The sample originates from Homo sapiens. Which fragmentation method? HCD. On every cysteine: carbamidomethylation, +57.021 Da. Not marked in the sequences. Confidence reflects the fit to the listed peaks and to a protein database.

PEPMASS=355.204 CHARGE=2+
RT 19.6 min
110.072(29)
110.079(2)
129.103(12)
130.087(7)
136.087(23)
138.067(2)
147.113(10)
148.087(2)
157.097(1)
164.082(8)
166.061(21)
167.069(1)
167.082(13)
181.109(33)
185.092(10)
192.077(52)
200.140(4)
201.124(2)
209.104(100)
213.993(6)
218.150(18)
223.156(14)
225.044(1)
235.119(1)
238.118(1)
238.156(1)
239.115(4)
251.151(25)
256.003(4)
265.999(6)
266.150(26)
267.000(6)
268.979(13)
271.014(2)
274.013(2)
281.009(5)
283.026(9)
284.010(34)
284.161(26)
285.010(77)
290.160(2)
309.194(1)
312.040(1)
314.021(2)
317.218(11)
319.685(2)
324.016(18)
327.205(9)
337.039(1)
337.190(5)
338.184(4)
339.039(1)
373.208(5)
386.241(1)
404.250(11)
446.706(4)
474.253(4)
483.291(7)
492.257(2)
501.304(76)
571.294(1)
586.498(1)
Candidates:
  AHPSVAK - 0.99
PTMs: none; Molecular formula: C31H52N10O9; Monoisotopic mass: 708.3919 Da; Protein match: BAG family molecular chaperone regulator 5 (BAG5, Q9UL15); Protein positions: 179-185; Protein's organism: Homo sapiens; Observed mass: 708.393 Da
Ion assignments:
110.072(29) (immonium H)
110.079(2) (?)
129.103(12) (y1-H2O)
130.087(7) (y1-NH3)
136.087(23) (?)
138.067(2) (?)
147.113(10) (y1)
148.087(2) (?)
157.097(1) (int. PS-CO)
164.082(8) (?)
166.061(21) (?)
167.069(1) (?)
167.082(13) (int. PS-H2O)
181.109(33) (a2)
185.092(10) (int. PS)
192.077(52) (?)
200.140(4) (y2-H2O)
201.124(2) (y2-NH3)
209.104(100) (b2)
213.993(6) (?)
218.150(18) (y2)
223.156(14) (?)
225.044(1) (?)
235.119(1) (int. HP)
238.118(1) (?)
238.156(1) (?)
239.115(4) (?)
251.151(25) (?)
256.003(4) (?)
265.999(6) (?)
266.150(26) (int. PSV-H2O)
267.000(6) (?)
268.979(13) (?)
271.014(2) (?)
274.013(2) (?)
281.009(5) (?)
283.026(9) (?)
284.010(34) (?)
284.161(26) (int. PSV)
285.010(77) (?)
290.160(2) (?)
309.194(1) (?)
312.040(1) (?)
314.021(2) (?)
317.218(11) (y3)
319.685(2) (y6++)
324.016(18) (?)
327.205(9) (?)
337.039(1) (?)
337.190(5) (?)
338.184(4) (?)
339.039(1) (?)
373.208(5) (?)
386.241(1) (y4-H2O)
404.250(11) (y4)
446.706(4) (?)
474.253(4) (?)
483.291(7) (y5-H2O)
492.257(2) (b5)
501.304(76) (y5)
571.294(1) (?)
586.498(1) (?)